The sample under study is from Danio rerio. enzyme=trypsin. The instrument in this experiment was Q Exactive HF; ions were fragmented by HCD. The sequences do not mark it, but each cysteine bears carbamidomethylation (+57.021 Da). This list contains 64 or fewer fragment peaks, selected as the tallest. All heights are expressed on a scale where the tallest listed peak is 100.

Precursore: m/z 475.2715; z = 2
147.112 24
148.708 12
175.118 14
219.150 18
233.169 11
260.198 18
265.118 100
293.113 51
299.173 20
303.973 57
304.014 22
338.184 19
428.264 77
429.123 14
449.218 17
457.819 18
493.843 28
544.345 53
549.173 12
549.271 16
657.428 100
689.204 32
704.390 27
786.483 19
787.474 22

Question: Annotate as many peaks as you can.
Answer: 147.112 is y1; 260.198 is y2; 544.345 is y5; 657.428 is y6; 293.113 is b2; 265.118 is a2; 299.173 is int. IGQ

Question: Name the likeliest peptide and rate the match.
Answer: YEIGQVLK
Probability correct: 0.99

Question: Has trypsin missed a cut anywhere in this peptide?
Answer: None were missed.

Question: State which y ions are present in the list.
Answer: y1, y2, y5 and y6.

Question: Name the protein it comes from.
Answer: CaM kinase-like vesicle-associated protein (camkvl, A0A8M3ANJ4), residues 30 to 37.

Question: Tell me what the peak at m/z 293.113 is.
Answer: m/z 293.113 corresponds to b2, i.e. the first 2 residues (YE), charge 1+.